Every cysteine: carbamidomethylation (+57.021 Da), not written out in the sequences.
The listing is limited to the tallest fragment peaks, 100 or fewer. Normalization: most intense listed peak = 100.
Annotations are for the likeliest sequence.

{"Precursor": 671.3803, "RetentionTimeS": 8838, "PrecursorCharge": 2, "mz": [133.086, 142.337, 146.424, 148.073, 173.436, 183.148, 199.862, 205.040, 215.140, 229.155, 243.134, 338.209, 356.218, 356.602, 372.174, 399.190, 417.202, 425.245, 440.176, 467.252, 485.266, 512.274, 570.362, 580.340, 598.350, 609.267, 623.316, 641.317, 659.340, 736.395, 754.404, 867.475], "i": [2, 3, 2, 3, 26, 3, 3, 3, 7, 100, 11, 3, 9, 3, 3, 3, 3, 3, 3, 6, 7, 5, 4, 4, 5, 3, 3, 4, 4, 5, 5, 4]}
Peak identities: y2 +PL 229.16, b2 +EL 243.13, b3 +L 356.22, b4 +E 485.27, b5 +L 598.35, b3-H2O 338.21, b4-H2O 467.25, b5-H2O 580.34, b7-H2O 754.40, b8-H2O 867.48, a2 215.14
Rank 1: ELLELSSLEVPL
Est. probability: 0.85
Mods: none
Share of listed intensity explained: 64%
Source protein: Tudor domain-containing protein 6 (Tdrd6, P61407)
Location: 1830-1841
Taxon: Mus musculus
Termini: one end was not made by the enzyme

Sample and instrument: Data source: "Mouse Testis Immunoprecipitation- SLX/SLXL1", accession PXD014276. organism=Mus musculus. Recorded for this sample: material: testis lysate; treatment: SLX/SLXL1 antibody immunoprecipitation. For digestion, trypsin was used. The spectra were recorded with HCD fragmentation.